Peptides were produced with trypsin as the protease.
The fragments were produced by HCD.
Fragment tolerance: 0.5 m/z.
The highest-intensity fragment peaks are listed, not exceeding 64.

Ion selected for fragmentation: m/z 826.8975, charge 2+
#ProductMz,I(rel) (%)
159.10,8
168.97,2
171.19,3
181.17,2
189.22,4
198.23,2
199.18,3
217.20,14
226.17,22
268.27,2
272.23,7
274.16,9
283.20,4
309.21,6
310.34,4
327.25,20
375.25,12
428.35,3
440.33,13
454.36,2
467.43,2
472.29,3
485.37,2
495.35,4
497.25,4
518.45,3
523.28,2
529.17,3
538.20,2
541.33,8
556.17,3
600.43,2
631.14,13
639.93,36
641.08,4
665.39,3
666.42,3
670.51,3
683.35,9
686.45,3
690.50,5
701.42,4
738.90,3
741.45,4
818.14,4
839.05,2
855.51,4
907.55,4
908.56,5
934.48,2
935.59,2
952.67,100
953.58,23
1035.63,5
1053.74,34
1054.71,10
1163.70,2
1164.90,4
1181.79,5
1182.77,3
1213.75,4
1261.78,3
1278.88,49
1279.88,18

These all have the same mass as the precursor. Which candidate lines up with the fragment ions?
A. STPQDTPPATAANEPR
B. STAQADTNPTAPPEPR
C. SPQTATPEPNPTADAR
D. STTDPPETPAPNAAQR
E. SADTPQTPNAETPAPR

Choice E (SADTPQTPNAETPAPR). b and y ions matched in the spectrum: 3 for A, 3 for B, 3 for C, 3 for D and 20 for E.

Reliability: 99%
Peak identities: 159.10 b(2); 272.23 y(2); 274.16 b(3); 375.25 b(4); 428.35 y(8)^2+; 440.33 y(4); 454.36 b(5)-H2O; 472.29 b(5); 523.28 y(5)-H2O; 541.33 y(5); 600.43 b(6); 631.14 y(12)-H2O^2+; 639.93 y(12)^2+; 670.51 y(6); 683.35 b(7)-H2O; 690.50 y(13)^2+; 701.42 b(7); 741.45 y(7); 818.14 precursor-H2O^2+; 855.51 y(8); 934.48 y(9)-H2O; 935.59 y(9)-NH3; 952.67 y(9); 953.58 y(9) M+1; 1035.63 y(10)-H2O; 1053.74 y(10); 1054.71 y(10) M+1; 1163.70 y(11)-H2O; 1181.79 y(11); 1182.77 y(11) M+1; 1213.75 b(12); 1261.78 y(12)-NH3; 1278.88 y(12); 1279.88 y(12) M+1